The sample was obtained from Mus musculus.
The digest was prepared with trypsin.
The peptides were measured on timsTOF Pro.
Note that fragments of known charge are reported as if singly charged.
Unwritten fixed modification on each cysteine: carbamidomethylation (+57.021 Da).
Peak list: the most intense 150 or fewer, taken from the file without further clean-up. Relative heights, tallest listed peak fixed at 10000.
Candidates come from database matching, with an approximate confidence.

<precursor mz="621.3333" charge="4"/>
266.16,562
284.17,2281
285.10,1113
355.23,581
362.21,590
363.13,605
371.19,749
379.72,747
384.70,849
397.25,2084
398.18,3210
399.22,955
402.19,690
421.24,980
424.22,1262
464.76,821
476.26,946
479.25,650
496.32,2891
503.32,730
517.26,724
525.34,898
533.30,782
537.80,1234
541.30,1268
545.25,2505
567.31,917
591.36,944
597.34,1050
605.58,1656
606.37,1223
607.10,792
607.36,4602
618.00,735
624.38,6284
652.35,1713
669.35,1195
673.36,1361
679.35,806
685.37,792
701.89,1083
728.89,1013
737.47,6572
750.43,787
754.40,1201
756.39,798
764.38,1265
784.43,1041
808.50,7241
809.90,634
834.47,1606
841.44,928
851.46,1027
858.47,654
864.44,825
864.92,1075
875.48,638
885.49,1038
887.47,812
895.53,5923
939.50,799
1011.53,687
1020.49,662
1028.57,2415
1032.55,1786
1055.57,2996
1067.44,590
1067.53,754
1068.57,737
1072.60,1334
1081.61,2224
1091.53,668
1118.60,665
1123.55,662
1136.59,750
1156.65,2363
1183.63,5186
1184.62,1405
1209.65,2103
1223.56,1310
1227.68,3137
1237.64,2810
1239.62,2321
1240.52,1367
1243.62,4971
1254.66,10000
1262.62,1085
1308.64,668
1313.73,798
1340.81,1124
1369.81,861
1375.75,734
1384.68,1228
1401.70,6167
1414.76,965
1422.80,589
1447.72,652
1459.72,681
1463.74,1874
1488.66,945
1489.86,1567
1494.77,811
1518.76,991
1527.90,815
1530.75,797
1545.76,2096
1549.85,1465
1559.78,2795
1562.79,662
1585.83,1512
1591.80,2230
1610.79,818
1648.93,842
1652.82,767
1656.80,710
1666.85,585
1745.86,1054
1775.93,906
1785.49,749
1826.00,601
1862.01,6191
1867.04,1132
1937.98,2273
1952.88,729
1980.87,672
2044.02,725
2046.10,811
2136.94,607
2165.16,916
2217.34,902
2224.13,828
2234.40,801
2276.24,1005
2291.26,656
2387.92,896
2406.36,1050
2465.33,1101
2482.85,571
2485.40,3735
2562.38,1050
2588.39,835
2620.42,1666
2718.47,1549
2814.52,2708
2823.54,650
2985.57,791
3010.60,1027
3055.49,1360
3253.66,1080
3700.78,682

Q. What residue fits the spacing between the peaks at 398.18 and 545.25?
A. With a residue mass of 147.07, phenylalanine (F) matches the gap of 147.07.

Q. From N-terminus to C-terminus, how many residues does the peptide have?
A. Number of residues: 21.

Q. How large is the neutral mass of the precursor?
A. It comes to 2481.304 Da, via (m/z − 1.00728) × 4.

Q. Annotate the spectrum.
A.
y2-H2O: 266.16
y2: 284.17
b2: 285.10
y3: 397.25
b3: 398.18
y4: 496.32
b4: 545.25
y5-NH3: 607.36
y5: 624.38
y6: 737.47
y7: 808.50
b7-H2O: 851.46
y8: 895.53
b9: 1055.57
y9: 1081.61
b10: 1183.63
b10 iso1: 1184.62
b11-NH3: 1237.64
b11: 1254.66
b12: 1401.70
y14-CH4SO: 1549.85
b14-H2O: 1656.80
b15: 1745.86

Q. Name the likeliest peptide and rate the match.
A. M[+15.9949]HIFKPVSVQAM[+15.9949]WSALQVLHK (99%)

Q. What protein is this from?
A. Protein phosphatase Slingshot homolog 1 (Ssh1, Q76I79), residues 167 to 187.